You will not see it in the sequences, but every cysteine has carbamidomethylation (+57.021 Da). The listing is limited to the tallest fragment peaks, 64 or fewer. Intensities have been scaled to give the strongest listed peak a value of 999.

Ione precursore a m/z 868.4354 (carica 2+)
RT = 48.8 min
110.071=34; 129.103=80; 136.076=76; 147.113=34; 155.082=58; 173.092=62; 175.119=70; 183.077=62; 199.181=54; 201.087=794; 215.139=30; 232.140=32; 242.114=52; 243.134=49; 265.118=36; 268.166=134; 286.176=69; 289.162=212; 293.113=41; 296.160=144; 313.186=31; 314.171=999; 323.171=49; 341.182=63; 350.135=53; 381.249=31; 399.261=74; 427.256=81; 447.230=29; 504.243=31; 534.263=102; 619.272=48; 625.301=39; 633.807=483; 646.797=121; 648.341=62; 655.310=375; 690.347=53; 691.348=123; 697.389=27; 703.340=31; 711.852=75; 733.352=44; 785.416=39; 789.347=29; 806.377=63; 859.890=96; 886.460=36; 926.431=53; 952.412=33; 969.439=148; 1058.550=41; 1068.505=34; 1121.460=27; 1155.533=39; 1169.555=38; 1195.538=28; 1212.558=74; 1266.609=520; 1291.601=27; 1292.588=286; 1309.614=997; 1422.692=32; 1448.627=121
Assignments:
175.119: y(1)
232.140: y(2)
447.230: y(4)
534.263: y(5)
691.348: y(6)
806.377: y(7)
969.439: y(8)
1068.505: y(9)
1155.533: y(10)
1212.558: y(11)
1309.614: y(12)
655.310: y(12)++
1422.692: y(13)
711.852: y(13)++
201.087: b(2)
314.171: b(3)
427.256: b(4)
789.347: y(7)-NH3
952.412: y(8)-NH3
1195.538: y(11)-NH3
1291.601: y(12)-H2O
1292.588: y(12)-NH3
646.797: y(12)-NH3++
703.340: y(13)-NH3++
183.077: b(2)-H2O
296.160: b(3)-H2O
173.092: a(2)
286.176: a(3)
399.261: a(4)
155.082: int PG
242.114: int PGS
268.166: int IPG
341.182: int PGSV
381.249: int IIPG
504.243: int PGSVY
619.272: int PGSVYD
136.076: imm Y
Top candidate: EAIIPGSVYDR(cit)SSQGR [moderate]; or EAIIPGSVYDRSSQ(deam)GR [very weak]
These differ only in where the modification sits.
From protein: Regulator of nonsense transcripts 1 (UPF1, Q92900)
Protein positions: 950-965
Species: Homo sapiens
Precursor neutral mass: 1734.856 Da

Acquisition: The biological source of the sample is Homo sapiens. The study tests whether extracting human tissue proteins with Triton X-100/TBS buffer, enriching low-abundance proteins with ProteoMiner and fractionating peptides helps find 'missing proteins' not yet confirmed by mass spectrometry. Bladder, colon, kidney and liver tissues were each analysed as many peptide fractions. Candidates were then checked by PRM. The sample: material: kidney tissue; method: LC-MS/MS, Q Exactive HF. The proteins had been digested by trypsin. Fragmented by HCD.